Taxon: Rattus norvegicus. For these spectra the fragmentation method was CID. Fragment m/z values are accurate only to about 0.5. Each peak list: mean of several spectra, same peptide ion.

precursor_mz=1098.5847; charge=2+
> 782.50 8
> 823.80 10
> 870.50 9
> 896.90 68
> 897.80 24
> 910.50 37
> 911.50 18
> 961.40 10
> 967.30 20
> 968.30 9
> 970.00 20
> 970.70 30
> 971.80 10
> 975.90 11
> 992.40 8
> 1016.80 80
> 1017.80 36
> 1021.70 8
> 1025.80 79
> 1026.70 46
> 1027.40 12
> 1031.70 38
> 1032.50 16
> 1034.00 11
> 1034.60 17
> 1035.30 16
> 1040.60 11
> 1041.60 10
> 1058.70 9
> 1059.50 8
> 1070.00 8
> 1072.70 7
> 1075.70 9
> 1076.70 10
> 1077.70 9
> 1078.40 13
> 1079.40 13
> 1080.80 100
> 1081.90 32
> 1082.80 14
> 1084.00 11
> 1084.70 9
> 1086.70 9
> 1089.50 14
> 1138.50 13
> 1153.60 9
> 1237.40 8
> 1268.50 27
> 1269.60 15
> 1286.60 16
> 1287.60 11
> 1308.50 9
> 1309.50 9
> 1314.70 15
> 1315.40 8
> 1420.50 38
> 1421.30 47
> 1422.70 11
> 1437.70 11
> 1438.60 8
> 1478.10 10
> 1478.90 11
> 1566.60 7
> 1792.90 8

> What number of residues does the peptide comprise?
A total of 18 residues.

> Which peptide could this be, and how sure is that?
EKFPKEEAVIDKYMELVK (prob. 99%)

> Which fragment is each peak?
782.50: y6; 870.50: b7-H2O; 896.90: y15^2+; 910.50: y7; 911.50: y7 13C; 970.00: y16^2+; 1025.80: b17^2+ or y8; 1040.60: b9-H2O; 1058.70: b9; 1089.50: precursor-H2O^2+; 1138.50: y9; 1153.60: b10-H2O; 1237.40: y10; 1268.50: b11-H2O; 1286.60: b11; 1287.60: b11 13C; 1308.50: y11; 1309.50: y11 13C; 1437.70: y12; 1438.60: y12 13C; 1566.60: y13

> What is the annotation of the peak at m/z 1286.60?
At m/z 1286.60: b11, corresponding to the first 11 residues (EKFPKEEAVID), charge 1+.

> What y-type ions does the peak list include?
y6, y7, y9, y10, y11, y12, y13, y15 and y16.